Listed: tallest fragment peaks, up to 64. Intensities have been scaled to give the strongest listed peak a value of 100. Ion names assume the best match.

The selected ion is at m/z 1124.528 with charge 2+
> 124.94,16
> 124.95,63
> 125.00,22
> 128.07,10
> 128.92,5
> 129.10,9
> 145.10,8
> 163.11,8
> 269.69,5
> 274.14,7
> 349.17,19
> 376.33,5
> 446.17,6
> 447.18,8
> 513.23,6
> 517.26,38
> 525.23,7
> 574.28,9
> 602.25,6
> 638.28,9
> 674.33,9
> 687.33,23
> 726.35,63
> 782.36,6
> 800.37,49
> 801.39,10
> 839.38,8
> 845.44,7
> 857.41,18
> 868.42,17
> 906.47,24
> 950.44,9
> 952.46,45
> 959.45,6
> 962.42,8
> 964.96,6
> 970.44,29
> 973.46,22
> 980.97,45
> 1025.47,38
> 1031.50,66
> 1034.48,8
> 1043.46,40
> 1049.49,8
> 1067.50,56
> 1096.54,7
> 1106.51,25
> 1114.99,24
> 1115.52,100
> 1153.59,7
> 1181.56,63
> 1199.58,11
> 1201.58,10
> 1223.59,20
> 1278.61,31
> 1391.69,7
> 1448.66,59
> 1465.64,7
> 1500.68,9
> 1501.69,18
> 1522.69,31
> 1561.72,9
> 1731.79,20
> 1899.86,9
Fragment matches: no ion series assigned
Sequence: unknown
Precursor neutral mass: 2247.041 Da

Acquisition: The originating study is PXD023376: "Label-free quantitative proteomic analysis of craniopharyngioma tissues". In terms of species, the sample is from Homo sapiens. Recorded for this sample: material: tumor tissue; clinical group: adamantinomatous craniopharyngioma. Protein digestion was performed with trypsin. Fragmentation was carried out by HCD, with Q Exactive Plus as the instrument.